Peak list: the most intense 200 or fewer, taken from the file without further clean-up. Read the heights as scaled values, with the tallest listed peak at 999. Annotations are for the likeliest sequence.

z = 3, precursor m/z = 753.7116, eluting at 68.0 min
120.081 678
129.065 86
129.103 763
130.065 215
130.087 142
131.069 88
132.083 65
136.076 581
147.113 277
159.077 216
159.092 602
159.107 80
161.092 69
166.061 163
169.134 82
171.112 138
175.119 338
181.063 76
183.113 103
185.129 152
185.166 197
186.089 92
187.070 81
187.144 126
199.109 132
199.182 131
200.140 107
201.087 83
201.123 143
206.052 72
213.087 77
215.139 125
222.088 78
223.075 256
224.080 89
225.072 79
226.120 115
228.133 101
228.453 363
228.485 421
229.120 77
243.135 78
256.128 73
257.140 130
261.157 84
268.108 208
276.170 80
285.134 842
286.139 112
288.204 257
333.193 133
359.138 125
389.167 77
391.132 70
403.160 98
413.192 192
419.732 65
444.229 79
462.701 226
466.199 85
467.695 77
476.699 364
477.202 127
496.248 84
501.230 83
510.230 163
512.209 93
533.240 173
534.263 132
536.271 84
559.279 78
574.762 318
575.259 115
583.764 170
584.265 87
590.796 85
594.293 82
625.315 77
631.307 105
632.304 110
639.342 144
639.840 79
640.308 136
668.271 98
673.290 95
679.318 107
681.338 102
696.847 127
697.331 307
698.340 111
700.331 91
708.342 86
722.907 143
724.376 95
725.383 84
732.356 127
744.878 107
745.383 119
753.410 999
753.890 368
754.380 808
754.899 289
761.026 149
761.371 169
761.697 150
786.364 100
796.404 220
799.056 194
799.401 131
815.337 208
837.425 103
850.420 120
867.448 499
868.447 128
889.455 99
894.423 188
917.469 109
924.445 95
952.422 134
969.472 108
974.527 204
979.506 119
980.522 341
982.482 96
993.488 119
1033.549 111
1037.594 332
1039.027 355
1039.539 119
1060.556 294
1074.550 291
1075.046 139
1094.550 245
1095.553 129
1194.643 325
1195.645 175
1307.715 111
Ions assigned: y1 +K = 147.113; y2 +W = 333.193; y4 +NS = 534.263; y5 +Y = 697.331; y6 +V = 796.404; y7 +A = 867.448; y8 +L = 980.522; y10 +TL = 1194.643; y11 +L = 1307.715; y12^2+ +H = 722.907; b2 +FH = 285.134; b3 +Q = 413.192; b7 = 815.337; b8^2+ +H = 476.699; b9^2+ +L = 533.240; b10^2+ +T = 583.764; b11^2+ +L = 640.308; b12^2+ +L = 696.847; b13^2+ +A = 732.356; y1-H2O = 129.103; y1-NH3 = 130.087; y5-H2O = 679.318; y7-NH3 = 850.420; b8-H2O^2+ = 467.695; b10-H2O^2+ = 574.762; b11-H2O^2+ = 631.307; a2 = 257.140; internal EG-CO = 159.077; internal AV = 171.112; internal LA = 185.129; internal EG = 187.070; internal LT-CO = 187.144; internal LT = 215.139; immonium F = 120.081; immonium Y = 136.076; immonium W = 159.092; b2 isotope = 286.139; b8^2+ isotope = 477.202; b10-H2O^2+ isotope = 575.259; b10^2+ isotope = 584.265; y5 isotope = 698.340; y7 isotope = 868.447; y10 isotope = 1195.645
Suggested sequence: FHQTEGDHLTLLAVYNSWK
Certainty: 99%
Alternatives: n/a
Modifications: none
Theoretical neutral mass: 2258.1120 Da
Precursor error: +0.4 ppm
Backbone bonds with an ion: 13 of 18
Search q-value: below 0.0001
Protein's organism: Homo sapiens
Order not fixed by the main ion series: F1-H2, T4-D7, N16-S17

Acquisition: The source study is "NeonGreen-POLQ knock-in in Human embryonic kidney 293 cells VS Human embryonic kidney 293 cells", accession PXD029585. Organism of origin: Homo sapiens. Nuclear extracts (5 mg) immunoprecipitated with mNeonGreen-Trap magnetic agarose beads, on-bead trypsin/LysC digestion, C18 StageTip desalting; label-free nanoLC-MS/MS on Orbitrap Exploris 480. Proteins were proteolysed with trypsin. Instrument used: Orbitrap Exploris 480. Fragmentation used: HCD.